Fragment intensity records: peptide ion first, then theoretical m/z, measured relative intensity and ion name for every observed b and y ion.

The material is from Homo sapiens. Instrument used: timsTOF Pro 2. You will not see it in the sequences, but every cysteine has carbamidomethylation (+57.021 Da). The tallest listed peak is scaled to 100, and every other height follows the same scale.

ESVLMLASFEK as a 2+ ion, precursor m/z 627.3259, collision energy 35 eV
> 276.155; 47 <y2>
> 316.150; 54 <b3>
> 423.224; 27 <y3>
> 429.234; 63 <b4>
> 510.256; 40 <y4>
> 581.293; 100 <y5>
> 673.359; 54 <b6>
> 694.377; 74 <y6>
> 825.417; 71 <y7>
> 938.502; 71 <y8>
> 978.496; 46 <b9>
> 1037.570; 82 <y9>
> 1124.602; 27 <y10>

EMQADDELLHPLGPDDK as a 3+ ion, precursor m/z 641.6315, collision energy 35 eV
> 262.140; 100 <y2>
> 389.149; 72 <b3>
> 439.722; 81 <y8^2>
> 474.219; 20 <y4>
> 531.241; 72 <y5>
> 617.327; 49 <y11^2>
> 644.325; 83 <y6>
> 674.841; 54 <y12^2>
> 732.354; 67 <y13^2>
> 741.378; 73 <y7>
> 767.873; 39 <y14^2>
> 878.437; 11 <y8>
> 897.422; 47 <y16^2>
> 991.521; 47 <y9>
> 1104.605; 69 <y10>

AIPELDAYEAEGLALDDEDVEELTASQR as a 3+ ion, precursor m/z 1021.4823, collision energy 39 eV
> 303.178; 61 <y2>
> 390.210; 61 <y3>
> 461.247; 31 <y4>
> 524.308; 34 <b5>
> 562.294; 100 <y5>
> 639.335; 5 <b6>
> 675.378; 47 <y6>
> 710.372; 59 <b7>
> 753.831; 28 <y13^2>
> 804.421; 48 <y7>
> 810.373; 25 <y14^2>
> 845.892; 46 <y15^2>
> 873.435; 38 <b8>
> 930.945; 40 <y17^2>
> 933.464; 38 <y8>
> 995.466; 18 <y18^2>
> 1002.478; 36 <b9>
> 1030.985; 51 <y19^2>
> 1032.532; 48 <y9>
> 1073.515; 29 <b10>
> 1095.506; 11 <y20^2>
> 1147.559; 34 <y10>
> 1202.558; 23 <b11>
> 1212.556; 37 <y22^2>
> 1259.579; 5 <b12>
> 1372.663; 26 <b13>
> 1391.629; 49 <y12>
> 1443.700; 25 <b14>
> 1506.655; 13 <y13>
> 1619.740; 13 <y14>

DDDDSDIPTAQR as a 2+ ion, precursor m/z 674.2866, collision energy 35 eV
> 303.178; 29 <y2>
> 346.088; 28 <b3>
> 374.215; 9 <y3>
> 461.115; 31 <b4>
> 475.262; 28 <y4>
> 548.147; 31 <b5>
> 572.315; 100 <y5>
> 663.174; 3 <b6>
> 685.399; 29 <y6>
> 776.258; 3 <b7>
> 800.426; 30 <y7>
> 887.458; 3 <y8>
> 1002.485; 14 <y9>
> 1117.512; 30 <y10>

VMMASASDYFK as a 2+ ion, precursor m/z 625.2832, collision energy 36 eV
> 457.245; 67 <y3>
> 572.271; 96 <y4>
> 659.304; 70 <y5>
> 817.373; 78 <y7>
> 888.410; 63 <y8>
> 1019.450; 100 <y9>

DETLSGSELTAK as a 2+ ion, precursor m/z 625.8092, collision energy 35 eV
> 319.198; 54 <y3>
> 346.124; 100 <b3>
> 603.262; 51 <b6>
> 705.378; 76 <y7>
> 792.410; 15 <y8>
> 905.494; 26 <y9>
> 932.421; 28 <b9>
> 1104.505; 30 <b11>

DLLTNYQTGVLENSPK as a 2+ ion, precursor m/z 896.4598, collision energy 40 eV
> 229.118; 100 <b2>
> 331.198; 27 <y3>
> 342.202; 94 <b3>
> 443.250; 69 <b4>
> 445.241; 38 <y4>
> 557.293; 56 <b5>
> 574.283; 90 <y5>
> 687.367; 57 <y6>
> 720.356; 54 <b6>
> 786.436; 47 <y7>
> 843.457; 77 <y8>
> 848.415; 45 <b7>
> 944.505; 63 <y9>
> 949.463; 70 <b8>
> 1072.563; 89 <y10>
> 1235.627; 34 <y11>
> 1349.670; 11 <y12>
> 1450.717; 11 <y13>
> 1563.801; 57 <y14>